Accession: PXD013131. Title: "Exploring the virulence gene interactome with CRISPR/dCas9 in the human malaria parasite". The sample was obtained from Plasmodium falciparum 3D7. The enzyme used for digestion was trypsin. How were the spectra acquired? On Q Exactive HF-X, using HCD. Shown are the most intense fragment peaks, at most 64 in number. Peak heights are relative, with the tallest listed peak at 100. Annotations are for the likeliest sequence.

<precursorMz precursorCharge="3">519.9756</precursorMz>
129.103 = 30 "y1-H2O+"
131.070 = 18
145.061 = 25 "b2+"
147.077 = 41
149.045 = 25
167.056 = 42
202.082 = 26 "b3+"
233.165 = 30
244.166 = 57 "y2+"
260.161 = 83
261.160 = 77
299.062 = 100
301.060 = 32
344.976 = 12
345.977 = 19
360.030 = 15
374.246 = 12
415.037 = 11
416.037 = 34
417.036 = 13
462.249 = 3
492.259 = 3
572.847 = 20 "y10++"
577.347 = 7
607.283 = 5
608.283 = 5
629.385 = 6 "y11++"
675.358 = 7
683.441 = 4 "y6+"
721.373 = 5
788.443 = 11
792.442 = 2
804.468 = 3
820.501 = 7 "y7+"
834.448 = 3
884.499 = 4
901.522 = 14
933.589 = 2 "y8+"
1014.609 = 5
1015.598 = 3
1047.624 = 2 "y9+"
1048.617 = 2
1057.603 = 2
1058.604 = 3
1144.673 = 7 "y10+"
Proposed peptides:
* SGGVLPNIHNVLLPK, probability 0.99
Mods: none
Precursor mass error: +0.7 ppm
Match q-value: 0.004
Species: Plasmodium falciparum
Measured neutral mass: 1556.905 Da